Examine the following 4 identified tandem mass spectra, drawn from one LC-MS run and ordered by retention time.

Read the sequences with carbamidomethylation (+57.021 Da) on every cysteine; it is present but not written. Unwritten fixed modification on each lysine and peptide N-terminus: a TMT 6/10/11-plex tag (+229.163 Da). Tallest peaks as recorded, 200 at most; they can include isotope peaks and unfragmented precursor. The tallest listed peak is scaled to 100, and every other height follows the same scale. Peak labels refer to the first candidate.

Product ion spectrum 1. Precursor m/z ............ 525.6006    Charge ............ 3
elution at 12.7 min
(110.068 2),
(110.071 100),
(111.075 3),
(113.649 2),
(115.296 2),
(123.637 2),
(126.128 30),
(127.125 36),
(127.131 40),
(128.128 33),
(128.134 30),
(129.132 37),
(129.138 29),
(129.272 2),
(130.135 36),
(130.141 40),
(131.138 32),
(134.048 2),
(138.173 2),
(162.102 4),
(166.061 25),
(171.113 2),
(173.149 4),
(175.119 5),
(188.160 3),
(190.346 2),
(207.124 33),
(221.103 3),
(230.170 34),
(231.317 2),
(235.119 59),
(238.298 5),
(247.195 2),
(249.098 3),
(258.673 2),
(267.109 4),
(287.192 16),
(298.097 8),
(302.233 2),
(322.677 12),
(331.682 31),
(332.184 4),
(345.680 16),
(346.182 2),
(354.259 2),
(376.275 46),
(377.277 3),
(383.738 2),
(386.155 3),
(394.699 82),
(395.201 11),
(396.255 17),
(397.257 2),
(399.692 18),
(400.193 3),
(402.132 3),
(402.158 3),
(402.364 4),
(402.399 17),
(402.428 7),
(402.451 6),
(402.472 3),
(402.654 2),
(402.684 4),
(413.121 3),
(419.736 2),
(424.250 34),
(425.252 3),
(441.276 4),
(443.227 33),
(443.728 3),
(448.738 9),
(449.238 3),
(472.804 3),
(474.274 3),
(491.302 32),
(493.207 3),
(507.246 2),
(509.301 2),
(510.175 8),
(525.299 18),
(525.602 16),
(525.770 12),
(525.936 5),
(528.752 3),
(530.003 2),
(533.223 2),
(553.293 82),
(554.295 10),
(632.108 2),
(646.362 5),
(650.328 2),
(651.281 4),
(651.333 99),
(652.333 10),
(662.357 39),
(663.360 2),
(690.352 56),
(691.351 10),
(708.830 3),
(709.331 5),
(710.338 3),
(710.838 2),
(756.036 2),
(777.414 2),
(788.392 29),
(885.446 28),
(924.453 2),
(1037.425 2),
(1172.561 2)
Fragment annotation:
H immonium: 110.071
H immonium M+1: 111.075
reporter: 126.128
reporter: 127.125
reporter: 127.131
reporter: 128.128
reporter: 128.134
reporter: 129.132
reporter: 129.138
reporter: 130.135
reporter: 130.141
reporter: 131.138
int(HP-CO): 207.124
cleaved tag: 230.170
int(HP): 235.119
int(HE-H2O): 249.098
int(HE): 267.109
b1: 287.192
int(HC): 298.097
b4²⁺: 345.680
b4²⁺ M+1: 346.182
y1: 376.275
y1 M+1: 377.277
y4²⁺: 394.699
y4²⁺ M+1: 395.201
a2: 396.255
a2 M+1: 397.257
int(HCD): 413.121
b2: 424.250
b2 M+1: 425.252
y5²⁺: 443.227
y5²⁺ M+1: 443.728
y2-NH3: 474.274
y2: 491.302
int(PHCD): 510.175
p³⁺: 525.602
p³⁺ M+1: 525.936
b3: 553.293
b3 M+1: 554.295
y3: 651.333
y3 M+1: 652.333
a4: 662.357
a4 M+1: 663.360
b4: 690.352
b4 M+1: 691.351
y4: 788.392
y5: 885.446
Matches:
1) GHEHPHCDK (0.99)
Precursor mass error: -1.6 ppm

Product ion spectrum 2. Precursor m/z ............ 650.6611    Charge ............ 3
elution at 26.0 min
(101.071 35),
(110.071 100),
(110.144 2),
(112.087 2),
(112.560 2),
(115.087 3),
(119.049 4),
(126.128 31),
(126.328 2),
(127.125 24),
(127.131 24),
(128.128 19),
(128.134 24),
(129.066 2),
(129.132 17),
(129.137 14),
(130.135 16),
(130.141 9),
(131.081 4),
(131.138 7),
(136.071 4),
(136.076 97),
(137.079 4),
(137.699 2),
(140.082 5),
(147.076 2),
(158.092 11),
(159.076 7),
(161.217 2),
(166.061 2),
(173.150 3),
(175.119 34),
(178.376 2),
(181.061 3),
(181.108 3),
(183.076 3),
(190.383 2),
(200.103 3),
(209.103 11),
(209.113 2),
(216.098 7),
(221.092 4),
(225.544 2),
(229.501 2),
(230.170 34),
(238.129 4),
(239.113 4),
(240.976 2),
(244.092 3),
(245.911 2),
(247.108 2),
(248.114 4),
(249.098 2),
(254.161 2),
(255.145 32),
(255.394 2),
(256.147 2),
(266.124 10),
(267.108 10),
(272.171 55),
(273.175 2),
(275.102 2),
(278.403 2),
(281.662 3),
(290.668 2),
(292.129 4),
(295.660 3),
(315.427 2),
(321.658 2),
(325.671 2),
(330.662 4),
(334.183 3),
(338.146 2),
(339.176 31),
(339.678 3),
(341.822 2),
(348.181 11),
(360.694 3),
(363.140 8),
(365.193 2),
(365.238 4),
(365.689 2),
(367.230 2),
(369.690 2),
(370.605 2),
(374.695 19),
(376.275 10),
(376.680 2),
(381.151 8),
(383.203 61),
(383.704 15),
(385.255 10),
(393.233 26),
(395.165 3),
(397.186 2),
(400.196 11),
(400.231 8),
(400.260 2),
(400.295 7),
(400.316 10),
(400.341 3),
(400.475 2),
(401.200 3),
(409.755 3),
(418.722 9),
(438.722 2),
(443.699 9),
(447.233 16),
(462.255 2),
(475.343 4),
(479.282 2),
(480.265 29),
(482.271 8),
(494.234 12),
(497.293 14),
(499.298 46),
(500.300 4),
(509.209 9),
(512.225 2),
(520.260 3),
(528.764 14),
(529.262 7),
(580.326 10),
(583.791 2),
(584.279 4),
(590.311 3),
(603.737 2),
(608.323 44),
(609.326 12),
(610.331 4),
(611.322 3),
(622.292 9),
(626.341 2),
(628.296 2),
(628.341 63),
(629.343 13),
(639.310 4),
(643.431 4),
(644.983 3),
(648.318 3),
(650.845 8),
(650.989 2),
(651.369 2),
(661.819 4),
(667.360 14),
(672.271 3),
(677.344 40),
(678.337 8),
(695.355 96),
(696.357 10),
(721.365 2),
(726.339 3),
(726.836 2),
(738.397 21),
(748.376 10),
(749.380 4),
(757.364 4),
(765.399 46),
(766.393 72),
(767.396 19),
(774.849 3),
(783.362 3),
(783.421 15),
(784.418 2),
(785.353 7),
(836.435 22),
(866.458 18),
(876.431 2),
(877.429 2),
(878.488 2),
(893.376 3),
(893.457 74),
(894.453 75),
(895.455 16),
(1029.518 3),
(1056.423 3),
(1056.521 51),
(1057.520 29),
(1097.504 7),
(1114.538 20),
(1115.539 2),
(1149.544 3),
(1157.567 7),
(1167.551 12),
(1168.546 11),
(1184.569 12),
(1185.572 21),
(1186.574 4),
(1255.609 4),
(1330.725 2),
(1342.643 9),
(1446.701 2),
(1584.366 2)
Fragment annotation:
Q immonium: 101.071
H immonium: 110.071
R-NH3 immonium: 112.087
reporter: 126.128
reporter: 127.125
reporter: 127.131
reporter: 128.128
reporter: 128.134
int(GA): 129.066
reporter: 129.132
reporter: 129.137
reporter: 130.135
reporter: 130.141
int(SA-CO): 131.081
reporter: 131.138
Y immonium: 136.076
Y immonium M+1: 137.079
y1-NH3: 158.092
int(SA): 159.076
y1: 175.119
int(AH-CO): 181.108
int(AQ): 200.103
int(AH): 209.103
int(SQ): 216.098
int(YG): 221.092
cleaved tag: 230.170
int(HE-CO): 239.113
int(EN): 244.092
int(HE-H2O): 249.098
y2-H2O: 254.161
y2-NH3: 255.145
y2-NH3 M+1: 256.147
int(GAH): 266.124
int(HE): 267.108
y2: 272.171
y2 M+1: 273.175
int(QY): 292.129
int(AHE): 338.146
int(HEN-H2O): 363.140
a1: 365.238
int(HEN): 381.151
y6²⁺: 383.203
y6²⁺ M+1: 383.704
y3: 385.255
b1: 393.233
int(GAHE): 395.165
y7²⁺: 418.722
y8-NH3²⁺: 438.722
y8²⁺: 447.233
b2-H2O: 462.255
b2: 480.265
y4-NH3: 482.271
int(HENI): 494.234
y4: 499.298
y4 M+1: 500.300
y9²⁺: 528.764
y9²⁺ M+1: 529.262
a3: 580.326
y10-H2O²⁺: 583.791
y10-NH3²⁺: 584.279
b3-H2O: 590.311
b3: 608.323
b3 M+1: 609.326
b3 M+2: 610.331
y5: 628.341
y5 M+1: 629.343
p-NH3³⁺: 644.983
b10²⁺: 661.819
a4: 667.360
b4-H2O: 677.344
b4: 695.355
b4 M+1: 696.357
b11²⁺: 726.339
b11²⁺ M+1: 726.836
a5: 738.397
b5-H2O: 748.376
b5-H2O M+1: 749.380
y6: 765.399
b5: 766.393
b5 M+1: 767.396
b12-NH3²⁺: 774.849
b12²⁺: 783.362
y7: 836.435
a6: 866.458
b6-NH3: 877.429
y8: 893.457
b6: 894.453
b6 M+1: 895.455
y9: 1056.521
y9 M+1: 1057.520
b8-NH3: 1097.504
b8: 1114.538
b8 M+1: 1115.539
b9-H2O: 1167.551
b9-H2O M+1: 1168.546
y10: 1184.569
b9: 1185.572
b9 M+1: 1186.574
y11: 1255.609
y12: 1342.643
Matches:
1) YSQSAQYGAHENIPR (0.99)
Precursor mass error: +1.0 ppm | From protein: Helicase-like transcription factor (Hltf, A0A8I6AF43)

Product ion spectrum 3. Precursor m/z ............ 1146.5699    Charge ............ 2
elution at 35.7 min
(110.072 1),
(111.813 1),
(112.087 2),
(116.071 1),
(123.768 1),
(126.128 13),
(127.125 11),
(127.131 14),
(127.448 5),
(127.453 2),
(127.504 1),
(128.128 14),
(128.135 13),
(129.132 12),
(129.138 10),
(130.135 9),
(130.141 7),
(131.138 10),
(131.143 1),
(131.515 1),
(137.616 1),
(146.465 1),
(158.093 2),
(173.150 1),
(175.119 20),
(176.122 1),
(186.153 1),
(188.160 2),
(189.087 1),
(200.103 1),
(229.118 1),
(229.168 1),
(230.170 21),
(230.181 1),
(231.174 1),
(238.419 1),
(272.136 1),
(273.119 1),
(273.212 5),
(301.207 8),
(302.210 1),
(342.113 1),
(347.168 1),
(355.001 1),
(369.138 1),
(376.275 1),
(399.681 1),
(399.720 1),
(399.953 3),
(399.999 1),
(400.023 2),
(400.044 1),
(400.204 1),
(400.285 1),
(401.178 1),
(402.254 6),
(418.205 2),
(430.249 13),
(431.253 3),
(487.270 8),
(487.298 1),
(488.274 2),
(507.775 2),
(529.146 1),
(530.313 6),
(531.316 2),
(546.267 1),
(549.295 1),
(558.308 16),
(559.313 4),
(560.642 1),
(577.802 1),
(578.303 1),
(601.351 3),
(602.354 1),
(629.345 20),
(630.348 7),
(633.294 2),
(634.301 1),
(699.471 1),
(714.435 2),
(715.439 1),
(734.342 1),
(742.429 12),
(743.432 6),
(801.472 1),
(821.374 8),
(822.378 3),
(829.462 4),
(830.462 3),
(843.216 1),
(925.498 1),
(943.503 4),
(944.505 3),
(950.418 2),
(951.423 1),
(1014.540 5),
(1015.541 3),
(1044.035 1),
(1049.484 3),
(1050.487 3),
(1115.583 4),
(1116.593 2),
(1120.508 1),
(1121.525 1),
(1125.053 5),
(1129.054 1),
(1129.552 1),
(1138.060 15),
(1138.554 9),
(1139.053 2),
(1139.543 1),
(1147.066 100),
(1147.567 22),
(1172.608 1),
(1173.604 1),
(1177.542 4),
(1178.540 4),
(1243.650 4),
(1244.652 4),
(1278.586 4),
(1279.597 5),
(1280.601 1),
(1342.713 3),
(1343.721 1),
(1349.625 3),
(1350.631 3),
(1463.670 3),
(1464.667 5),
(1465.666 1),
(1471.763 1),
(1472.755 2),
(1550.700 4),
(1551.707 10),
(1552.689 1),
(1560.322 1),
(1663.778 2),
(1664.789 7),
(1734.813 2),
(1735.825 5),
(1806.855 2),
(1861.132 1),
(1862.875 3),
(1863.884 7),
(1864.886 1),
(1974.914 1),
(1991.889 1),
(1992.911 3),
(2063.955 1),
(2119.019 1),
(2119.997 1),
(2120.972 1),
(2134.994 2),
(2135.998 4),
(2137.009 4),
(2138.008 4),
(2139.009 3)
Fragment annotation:
R-NH3 immonium: 112.087
reporter: 126.128
reporter: 127.125
reporter: 127.131
reporter: 128.128
reporter: 128.135
reporter: 129.132
reporter: 129.138
reporter: 130.135
reporter: 130.141
reporter: 131.138
reporter: 131.143
y1-NH3: 158.093
y1: 175.119
y1 M+1: 176.122
int(ST): 189.087
int(QA): 200.103
int(VE): 229.118
cleaved tag: 230.170
cleaved tag M+1: 231.174
y2-H2O: 272.136
y2-NH3: 273.119
a1: 273.212
b1: 301.207
b1 M+1: 302.210
y3: 347.168
y4-NH3: 401.178
a2: 402.254
y4: 418.205
b2: 430.249
b2 M+1: 431.253
b3: 487.270
b3 M+1: 488.274
a4: 530.313
a4 M+1: 531.316
y5: 546.267
b4: 558.308
b4 M+1: 559.313
a5: 601.351
a5 M+1: 602.354
b5: 629.345
b5 M+1: 630.348
y6: 633.294
y6 M+1: 634.301
a6: 714.435
a6 M+1: 715.439
y7: 734.342
b6: 742.429
b6 M+1: 743.432
y8: 821.374
y8 M+1: 822.378
b7: 829.462
b7 M+1: 830.462
b8-H2O: 925.498
b8: 943.503
b8 M+1: 944.505
y9: 950.418
y9 M+1: 951.423
b9: 1014.540
b9 M+1: 1015.541
y10: 1049.484
y10 M+1: 1050.487
b10: 1115.583
b10 M+1: 1116.593
p-NH3²⁺: 1138.060
p-NH3²⁺ M+1: 1138.554
p-NH3²⁺ M+2: 1139.053
b11: 1172.608
b11 M+1: 1173.604
y12: 1177.542
y12 M+1: 1178.540
b12: 1243.650
b12 M+1: 1244.652
y13: 1278.586
y13 M+1: 1279.597
y13 M+2: 1280.601
b13: 1342.713
b13 M+1: 1343.721
y14: 1349.625
y14 M+1: 1350.631
y15: 1463.670
b14: 1471.763
y16: 1550.700
y17: 1663.778
y18: 1734.813
y20: 1862.875
Matches:
1) AEGAALSNATGAVESTSQAGDR (0.99)
Precursor mass error: +2.6 ppm | From protein: Protein kinase C and casein kinase substrate in neurons protein 1 (Pacsin1, Q9Z0W5)

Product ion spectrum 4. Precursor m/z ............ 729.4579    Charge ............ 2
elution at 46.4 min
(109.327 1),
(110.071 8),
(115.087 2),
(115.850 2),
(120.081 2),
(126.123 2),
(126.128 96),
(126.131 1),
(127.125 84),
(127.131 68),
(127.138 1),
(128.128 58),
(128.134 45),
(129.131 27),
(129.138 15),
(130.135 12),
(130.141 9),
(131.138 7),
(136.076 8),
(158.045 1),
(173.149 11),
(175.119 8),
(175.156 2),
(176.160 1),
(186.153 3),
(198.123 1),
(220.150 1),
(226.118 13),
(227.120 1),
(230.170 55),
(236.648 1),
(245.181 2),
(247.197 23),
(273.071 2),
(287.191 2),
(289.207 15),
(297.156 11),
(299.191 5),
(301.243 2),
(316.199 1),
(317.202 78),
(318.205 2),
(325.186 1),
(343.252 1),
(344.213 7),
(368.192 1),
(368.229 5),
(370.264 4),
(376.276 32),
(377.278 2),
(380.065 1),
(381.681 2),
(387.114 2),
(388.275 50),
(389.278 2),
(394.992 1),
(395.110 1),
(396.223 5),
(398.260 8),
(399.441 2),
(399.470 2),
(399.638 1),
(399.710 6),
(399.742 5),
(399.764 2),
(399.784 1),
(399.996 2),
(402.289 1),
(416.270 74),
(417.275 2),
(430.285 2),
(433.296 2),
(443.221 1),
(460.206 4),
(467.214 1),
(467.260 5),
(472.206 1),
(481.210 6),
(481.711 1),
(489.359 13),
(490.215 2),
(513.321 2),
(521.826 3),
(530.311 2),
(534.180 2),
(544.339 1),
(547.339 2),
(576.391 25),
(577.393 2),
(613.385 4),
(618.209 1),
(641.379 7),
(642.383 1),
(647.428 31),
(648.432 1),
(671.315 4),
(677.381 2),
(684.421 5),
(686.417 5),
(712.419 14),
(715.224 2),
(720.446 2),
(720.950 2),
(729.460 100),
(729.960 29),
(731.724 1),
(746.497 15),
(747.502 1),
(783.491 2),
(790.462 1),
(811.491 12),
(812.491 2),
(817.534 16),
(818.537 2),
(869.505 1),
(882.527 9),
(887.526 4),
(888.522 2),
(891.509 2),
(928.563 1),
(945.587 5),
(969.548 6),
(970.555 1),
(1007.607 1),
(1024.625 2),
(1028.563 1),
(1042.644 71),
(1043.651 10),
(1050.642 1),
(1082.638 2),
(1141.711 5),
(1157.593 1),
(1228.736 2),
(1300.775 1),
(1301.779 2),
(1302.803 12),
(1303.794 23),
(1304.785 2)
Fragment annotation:
reporter: 126.123
reporter: 126.128
reporter: 126.131
reporter: 127.125
reporter: 127.131
reporter: 127.138
reporter: 128.128
reporter: 128.134
reporter: 129.131
reporter: 129.138
reporter: 130.135
reporter: 130.141
reporter: 131.138
int(PQ-CO): 198.123
int(PQ): 226.118
int(PQ) M+1: 227.120
cleaved tag: 230.170
a1: 289.207
int(PQA): 297.156
b1: 317.202
b1 M+1: 318.205
int(VPQ): 325.186
y1: 376.276
y1 M+1: 377.278
a2: 388.275
a2 M+1: 389.278
int(VPQA): 396.223
b2-H2O: 398.260
b2: 416.270
b2 M+1: 417.275
int(PQAVA): 467.260
y2: 489.359
b3: 513.321
y8²⁺: 521.826
y3: 576.391
y3 M+1: 577.393
a4: 613.385
b4: 641.379
b4 M+1: 642.383
y4: 647.428
y4 M+1: 648.432
a5: 684.421
b5: 712.419
p-H2O²⁺: 720.446
p-NH3²⁺: 720.950
p²⁺: 729.460
p²⁺ M+1: 729.960
y5: 746.497
y5 M+1: 747.502
a6: 783.491
b6: 811.491
b6 M+1: 812.491
y6: 817.534
y6 M+1: 818.537
b7: 882.527
y7-NH3: 928.563
y7: 945.587
b8: 969.548
b8 M+1: 970.555
y8-H2O: 1024.625
y8: 1042.644
y8 M+1: 1043.651
b9: 1082.638
y9: 1141.711
Matches:
1) SVPQAVASLK (0.99)
Precursor mass error: -0.5 ppm | From protein: 1-phosphatidylinositol 3-phosphate 5-kinase (Pikfyve, A0A8I5YBG1)

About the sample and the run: The sample was taken from Rattus norvegicus. The protease used was trypsin. Run on Q Exactive, fragmented with HCD.